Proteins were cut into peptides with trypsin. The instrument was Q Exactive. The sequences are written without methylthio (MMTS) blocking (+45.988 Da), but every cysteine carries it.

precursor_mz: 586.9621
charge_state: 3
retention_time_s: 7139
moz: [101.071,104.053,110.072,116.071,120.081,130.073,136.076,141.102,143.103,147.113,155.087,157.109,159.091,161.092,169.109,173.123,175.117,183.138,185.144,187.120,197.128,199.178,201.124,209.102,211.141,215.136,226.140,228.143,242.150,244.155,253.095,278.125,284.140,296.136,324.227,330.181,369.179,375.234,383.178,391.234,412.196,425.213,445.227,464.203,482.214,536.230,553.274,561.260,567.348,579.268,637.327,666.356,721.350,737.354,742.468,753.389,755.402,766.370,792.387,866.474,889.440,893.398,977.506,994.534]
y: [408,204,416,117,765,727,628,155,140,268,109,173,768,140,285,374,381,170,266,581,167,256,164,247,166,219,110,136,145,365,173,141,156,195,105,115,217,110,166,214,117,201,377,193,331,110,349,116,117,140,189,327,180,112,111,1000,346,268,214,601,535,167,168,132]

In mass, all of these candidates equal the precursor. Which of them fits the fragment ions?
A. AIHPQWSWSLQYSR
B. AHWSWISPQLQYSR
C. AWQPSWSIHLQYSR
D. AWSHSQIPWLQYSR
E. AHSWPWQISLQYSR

AHSWPWQISLQYSR, listed as E. The counts of b and y ions that match are 5 for A, 6 for B, 4 for C, 5 for D and 13 for E.

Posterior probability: 99%
Explained peaks: y(6) = 753.389; imm(W) = 159.091; imm(Y) = 136.076; y(7) = 866.474; imm(H) = 110.072; imm(Q) = 101.071; y(1) = 175.117; y(4) = 553.274; b(4) = 482.214; y(5) = 666.356; b(2) = 209.102; y(3) = 425.213; b(3) = 296.136; b(4)-H2O = 464.203; y(1)-H2O = 157.109; y(8)-NH3 = 977.506; b(7) = 893.398; b(6)++ = 383.178; b(3)-H2O = 278.125; b(5) = 579.268; y(8) = 994.534; PWQ internal = 412.196; b(5)-H2O = 561.260
Likely interfering peptide: KDPLLMGIPASENPFK [z=3] - y(1) = 147.113; y(3) = 391.234; b(5) = 567.348; y(6) = 721.350; y(7) = 792.387; y(8) = 889.440